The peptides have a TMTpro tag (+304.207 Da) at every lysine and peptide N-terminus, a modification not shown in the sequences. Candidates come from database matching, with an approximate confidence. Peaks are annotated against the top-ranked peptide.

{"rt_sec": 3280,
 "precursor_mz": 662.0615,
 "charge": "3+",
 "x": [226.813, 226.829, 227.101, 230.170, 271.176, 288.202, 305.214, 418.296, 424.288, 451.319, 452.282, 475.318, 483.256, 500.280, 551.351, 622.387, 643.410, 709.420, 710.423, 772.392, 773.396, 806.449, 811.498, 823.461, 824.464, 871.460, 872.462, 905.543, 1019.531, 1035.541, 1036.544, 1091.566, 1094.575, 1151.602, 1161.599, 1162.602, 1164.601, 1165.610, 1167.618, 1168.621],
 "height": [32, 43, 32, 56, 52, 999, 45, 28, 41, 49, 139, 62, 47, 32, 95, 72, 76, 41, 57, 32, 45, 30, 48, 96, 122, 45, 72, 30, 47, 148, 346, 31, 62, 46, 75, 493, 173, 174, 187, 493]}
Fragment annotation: [(451.319, "y1"), (475.318, "b2"), (643.410, "b4"), (811.498, "b6"), (305.214, "intact tag")]
Assignment: VAPAPAPAPEVQTK, 0.55
Precursor neutral mass: 1983.163 Da

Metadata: Enzymatic digestion was performed using trypsin. Instrument: Orbitrap Fusion Lumos.